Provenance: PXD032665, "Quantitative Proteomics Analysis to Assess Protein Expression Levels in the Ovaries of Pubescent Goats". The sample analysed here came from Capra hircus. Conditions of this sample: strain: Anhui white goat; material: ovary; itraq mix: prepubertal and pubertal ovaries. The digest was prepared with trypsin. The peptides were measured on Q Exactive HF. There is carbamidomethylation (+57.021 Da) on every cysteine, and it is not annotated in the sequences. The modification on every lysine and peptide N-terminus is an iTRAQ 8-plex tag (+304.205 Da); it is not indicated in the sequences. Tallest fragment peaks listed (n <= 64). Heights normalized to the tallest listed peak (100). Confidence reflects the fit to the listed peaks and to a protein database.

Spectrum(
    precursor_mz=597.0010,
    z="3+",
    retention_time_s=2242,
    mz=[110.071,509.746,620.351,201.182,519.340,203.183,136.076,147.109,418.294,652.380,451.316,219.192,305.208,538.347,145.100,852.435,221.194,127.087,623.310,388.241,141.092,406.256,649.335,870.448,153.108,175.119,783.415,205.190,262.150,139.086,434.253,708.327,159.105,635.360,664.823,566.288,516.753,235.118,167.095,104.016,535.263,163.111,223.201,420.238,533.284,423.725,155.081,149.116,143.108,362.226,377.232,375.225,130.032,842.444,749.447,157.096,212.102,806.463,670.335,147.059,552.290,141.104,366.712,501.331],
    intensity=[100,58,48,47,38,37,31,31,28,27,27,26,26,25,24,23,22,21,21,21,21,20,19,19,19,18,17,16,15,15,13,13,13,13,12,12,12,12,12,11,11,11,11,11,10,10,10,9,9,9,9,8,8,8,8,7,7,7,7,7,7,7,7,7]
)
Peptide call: LSDYSIGPNSK
Probability correct: 99%
Precursor error: -3.8 ppm | Intensity explained: 22% | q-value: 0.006
Annotated peaks:
m/z 451.316: y1
m/z 538.347: y2
m/z 749.447: y4
m/z 375.225: y4++
m/z 806.463: y5
m/z 418.294: b1
m/z 620.351: b3
m/z 783.415: b4
m/z 870.448: b5
m/z 635.360: y3-NH3
m/z 366.712: y4-NH3++
m/z 852.435: b5-H2O
m/z 136.076: immonium Y